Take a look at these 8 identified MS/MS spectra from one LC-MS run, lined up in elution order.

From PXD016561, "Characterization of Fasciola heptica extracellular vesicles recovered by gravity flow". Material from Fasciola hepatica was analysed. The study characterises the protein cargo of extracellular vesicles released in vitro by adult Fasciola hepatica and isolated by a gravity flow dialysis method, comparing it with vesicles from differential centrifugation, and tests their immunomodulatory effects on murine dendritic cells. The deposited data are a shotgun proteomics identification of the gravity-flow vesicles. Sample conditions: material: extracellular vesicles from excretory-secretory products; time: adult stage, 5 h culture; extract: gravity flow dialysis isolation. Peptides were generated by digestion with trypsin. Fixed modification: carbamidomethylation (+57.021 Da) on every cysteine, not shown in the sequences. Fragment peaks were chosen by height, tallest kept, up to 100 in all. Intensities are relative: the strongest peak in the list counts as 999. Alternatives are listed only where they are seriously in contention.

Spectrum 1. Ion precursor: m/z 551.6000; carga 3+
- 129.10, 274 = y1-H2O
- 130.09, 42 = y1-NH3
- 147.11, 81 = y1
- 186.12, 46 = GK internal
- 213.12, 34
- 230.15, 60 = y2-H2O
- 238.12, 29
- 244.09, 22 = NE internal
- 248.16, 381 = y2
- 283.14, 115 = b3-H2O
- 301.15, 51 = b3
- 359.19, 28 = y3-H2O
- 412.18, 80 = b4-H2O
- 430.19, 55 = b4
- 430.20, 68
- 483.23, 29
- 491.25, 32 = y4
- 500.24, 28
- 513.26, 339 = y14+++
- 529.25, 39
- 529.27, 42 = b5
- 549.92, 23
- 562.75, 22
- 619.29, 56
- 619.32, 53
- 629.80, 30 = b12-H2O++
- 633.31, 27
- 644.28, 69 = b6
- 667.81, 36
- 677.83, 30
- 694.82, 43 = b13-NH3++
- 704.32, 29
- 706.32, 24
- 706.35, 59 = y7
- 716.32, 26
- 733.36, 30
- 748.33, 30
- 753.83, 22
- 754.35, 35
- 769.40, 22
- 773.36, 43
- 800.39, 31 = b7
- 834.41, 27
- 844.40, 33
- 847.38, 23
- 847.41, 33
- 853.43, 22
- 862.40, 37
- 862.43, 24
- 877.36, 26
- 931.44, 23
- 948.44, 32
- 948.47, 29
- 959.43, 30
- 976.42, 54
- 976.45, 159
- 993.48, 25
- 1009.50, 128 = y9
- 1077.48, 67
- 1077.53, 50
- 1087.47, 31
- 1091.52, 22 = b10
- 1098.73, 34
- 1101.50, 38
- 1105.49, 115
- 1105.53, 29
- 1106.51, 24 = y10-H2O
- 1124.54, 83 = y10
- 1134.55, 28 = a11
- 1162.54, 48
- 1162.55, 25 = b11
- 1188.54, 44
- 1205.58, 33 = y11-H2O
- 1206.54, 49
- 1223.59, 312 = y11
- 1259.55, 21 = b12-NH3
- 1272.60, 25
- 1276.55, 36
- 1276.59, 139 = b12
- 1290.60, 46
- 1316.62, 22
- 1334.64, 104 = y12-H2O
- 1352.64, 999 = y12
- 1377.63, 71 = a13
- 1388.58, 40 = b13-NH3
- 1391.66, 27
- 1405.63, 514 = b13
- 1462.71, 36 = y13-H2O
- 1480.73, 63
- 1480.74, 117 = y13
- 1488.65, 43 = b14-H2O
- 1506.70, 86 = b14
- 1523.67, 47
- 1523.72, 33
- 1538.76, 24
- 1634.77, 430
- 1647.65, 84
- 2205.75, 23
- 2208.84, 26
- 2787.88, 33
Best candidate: DGKEVDRFSGANETK (secure)
Modified residues: none; Chemical formula: C68H109N21O27; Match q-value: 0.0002; Residues whose order the peaks leave open: S9-G10

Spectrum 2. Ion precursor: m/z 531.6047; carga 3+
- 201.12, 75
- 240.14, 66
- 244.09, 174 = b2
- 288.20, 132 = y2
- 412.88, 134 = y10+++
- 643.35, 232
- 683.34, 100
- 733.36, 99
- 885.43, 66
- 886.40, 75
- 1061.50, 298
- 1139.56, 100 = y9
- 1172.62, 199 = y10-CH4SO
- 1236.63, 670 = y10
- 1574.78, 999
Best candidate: QDLPNAM[+15.9949]RPHEIR (probable)
Modified residues: oxidation on M7; Chemical formula: C66H109N23O21S; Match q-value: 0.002; Protein: ADP-ribosylation factor 6 (D915_007918, A0A4E0R4C1); Location: 124-136; Species: Fasciola hepatica; Residues whose order the peaks leave open: Q1-D2, N5-E11, I12-R13

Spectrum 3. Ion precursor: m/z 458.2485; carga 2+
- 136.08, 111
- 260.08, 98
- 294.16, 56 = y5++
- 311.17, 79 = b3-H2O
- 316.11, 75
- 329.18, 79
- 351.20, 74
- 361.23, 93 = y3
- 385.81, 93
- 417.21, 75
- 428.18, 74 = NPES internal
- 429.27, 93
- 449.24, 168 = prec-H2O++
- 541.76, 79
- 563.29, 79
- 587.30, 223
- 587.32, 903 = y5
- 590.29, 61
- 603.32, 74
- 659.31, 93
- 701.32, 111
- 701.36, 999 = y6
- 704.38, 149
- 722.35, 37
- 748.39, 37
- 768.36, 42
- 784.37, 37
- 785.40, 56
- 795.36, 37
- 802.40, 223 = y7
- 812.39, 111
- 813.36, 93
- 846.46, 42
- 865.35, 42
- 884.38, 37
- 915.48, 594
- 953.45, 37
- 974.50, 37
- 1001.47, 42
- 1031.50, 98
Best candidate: LTNPESVR (probable)
Modified residues: none; Chemical formula: C38H66N12O14; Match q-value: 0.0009; Protein: Uncharacterized protein (D915_004986, A0A4E0RU35); Location: 155-162; Species: Fasciola hepatica; Residues whose order the peaks leave open: P4-E5, S6-R8

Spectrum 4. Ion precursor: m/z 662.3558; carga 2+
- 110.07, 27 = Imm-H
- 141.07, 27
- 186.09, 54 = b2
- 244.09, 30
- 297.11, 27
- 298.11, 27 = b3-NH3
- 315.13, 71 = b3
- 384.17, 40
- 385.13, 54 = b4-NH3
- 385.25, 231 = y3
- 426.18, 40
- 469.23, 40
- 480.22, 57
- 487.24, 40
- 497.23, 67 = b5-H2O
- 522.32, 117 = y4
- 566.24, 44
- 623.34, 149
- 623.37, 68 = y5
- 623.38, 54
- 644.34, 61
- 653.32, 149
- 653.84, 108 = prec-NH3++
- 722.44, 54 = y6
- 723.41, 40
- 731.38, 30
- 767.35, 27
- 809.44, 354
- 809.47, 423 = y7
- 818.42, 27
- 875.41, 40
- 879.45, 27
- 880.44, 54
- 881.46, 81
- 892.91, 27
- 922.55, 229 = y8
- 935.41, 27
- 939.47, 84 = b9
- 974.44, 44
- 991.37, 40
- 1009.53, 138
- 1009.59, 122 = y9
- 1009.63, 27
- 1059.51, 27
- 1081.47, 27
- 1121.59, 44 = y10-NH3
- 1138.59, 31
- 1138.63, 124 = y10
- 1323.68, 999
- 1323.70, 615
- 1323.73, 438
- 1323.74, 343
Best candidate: ANESLSVTHPIR (secure)
Modified residues: none; Chemical formula: C56H94N18O19; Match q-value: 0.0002; Protein: 14-3-3 protein gamma subtype (D915_007241, A0A2H1C3P3); Location: 166-177; Species: Fasciola hepatica; Residues whose order the peaks leave open: A1-N2, P10-R12

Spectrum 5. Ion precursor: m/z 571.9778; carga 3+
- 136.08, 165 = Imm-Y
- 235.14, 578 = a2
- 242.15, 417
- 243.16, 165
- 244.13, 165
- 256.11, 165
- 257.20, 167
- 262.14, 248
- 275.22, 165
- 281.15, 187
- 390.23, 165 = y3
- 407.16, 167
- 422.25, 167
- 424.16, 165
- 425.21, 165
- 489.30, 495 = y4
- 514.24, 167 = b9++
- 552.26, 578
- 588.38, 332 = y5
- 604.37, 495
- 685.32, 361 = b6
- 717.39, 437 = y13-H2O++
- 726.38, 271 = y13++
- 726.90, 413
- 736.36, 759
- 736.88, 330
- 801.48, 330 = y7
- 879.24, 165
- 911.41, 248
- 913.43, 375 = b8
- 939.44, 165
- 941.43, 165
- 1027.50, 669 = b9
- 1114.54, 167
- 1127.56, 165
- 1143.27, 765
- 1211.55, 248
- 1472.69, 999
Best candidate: YVGHLDVENVVVDKK (secure)
Modified residues: none; Chemical formula: C77H124N20O24; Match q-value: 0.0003; Protein: VIT domain-containing protein (D915_010177, A0A4E0QVP0); Location: 134-148; Species: Fasciola hepatica; Residues whose order the peaks leave open: Y1-V2, G3-D6, V7-E8, D13-K15

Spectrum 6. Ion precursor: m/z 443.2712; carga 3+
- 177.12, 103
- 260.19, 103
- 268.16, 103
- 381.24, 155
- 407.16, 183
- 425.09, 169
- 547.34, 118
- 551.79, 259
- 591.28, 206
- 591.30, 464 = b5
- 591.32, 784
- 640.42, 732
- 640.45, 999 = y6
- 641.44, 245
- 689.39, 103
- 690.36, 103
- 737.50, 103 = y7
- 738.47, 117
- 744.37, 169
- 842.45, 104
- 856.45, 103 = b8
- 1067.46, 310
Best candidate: KIEYGPPAVLLK (probable)
Modified residues: none; Chemical formula: C64H106N14O16; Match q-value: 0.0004; Protein: ATP binding cassette subfamily B MDR TAP (D915_006539, A0A4E0RA79); Location: 1237-1248; Species: Fasciola hepatica; Residues whose order the peaks leave open: K1-G5, P7-A8, V9-K12

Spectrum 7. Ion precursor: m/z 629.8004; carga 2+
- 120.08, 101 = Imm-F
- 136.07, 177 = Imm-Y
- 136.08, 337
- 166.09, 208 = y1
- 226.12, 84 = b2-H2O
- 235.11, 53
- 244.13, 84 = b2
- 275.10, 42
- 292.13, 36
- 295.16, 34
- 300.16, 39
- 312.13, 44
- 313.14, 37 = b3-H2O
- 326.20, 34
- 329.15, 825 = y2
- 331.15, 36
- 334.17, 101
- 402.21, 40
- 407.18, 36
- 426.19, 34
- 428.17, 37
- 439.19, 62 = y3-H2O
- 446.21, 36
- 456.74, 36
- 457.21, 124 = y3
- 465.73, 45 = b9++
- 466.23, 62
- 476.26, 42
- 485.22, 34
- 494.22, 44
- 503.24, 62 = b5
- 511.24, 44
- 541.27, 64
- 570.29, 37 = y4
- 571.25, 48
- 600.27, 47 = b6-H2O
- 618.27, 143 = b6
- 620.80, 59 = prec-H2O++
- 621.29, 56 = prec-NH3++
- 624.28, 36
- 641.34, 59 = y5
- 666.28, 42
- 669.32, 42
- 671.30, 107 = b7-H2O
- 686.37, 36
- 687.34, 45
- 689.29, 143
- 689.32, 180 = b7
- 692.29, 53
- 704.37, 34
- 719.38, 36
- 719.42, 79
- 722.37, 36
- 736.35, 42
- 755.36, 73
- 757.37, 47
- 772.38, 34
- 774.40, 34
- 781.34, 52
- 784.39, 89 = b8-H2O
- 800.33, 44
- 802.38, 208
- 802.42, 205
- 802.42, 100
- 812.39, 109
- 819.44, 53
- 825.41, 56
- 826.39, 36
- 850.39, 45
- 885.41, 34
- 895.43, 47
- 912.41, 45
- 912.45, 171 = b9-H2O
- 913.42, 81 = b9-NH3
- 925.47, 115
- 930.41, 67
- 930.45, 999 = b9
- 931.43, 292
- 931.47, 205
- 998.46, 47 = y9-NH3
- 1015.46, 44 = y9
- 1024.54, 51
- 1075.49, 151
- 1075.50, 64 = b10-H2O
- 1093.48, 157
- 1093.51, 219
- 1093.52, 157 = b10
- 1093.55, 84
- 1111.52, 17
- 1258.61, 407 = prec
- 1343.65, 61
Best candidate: DKSATDALQYF (secure)
Modified residues: none; Chemical formula: C56H83N13O20; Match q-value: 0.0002; Protein: Stefin-1 (D915_009335, A0A2H1BVZ9); Location: 89-99; Species: Fasciola hepatica; Residues whose order the peaks leave open: D1-K2, S3-T5

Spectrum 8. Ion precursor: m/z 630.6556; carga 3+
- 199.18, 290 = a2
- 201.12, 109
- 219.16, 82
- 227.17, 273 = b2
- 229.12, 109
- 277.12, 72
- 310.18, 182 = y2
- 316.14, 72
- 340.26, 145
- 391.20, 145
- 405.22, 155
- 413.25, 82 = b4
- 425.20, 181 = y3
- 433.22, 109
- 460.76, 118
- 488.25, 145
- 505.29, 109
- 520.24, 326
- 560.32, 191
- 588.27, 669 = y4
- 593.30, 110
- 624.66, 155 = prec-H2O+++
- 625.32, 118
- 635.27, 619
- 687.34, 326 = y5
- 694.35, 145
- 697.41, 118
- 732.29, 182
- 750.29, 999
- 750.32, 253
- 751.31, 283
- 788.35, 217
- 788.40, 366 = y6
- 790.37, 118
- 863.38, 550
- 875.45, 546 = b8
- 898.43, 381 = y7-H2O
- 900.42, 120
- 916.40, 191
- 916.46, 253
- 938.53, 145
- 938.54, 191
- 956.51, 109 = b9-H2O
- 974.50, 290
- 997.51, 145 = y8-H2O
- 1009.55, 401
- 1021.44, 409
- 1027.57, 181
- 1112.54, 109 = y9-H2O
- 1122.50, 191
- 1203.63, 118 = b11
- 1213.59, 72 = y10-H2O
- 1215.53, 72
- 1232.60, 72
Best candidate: LIGEFVTDVQTVYDYK (secure)
Modified residues: none; Chemical formula: C88H132N18O28; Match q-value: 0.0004; Protein: Otoferlin (D915_003628, A0A4E0S279); Location: 297-312; Species: Fasciola hepatica; Residues whose order the peaks leave open: G3-E4, F5-D8, V9-Q10, Y15-K16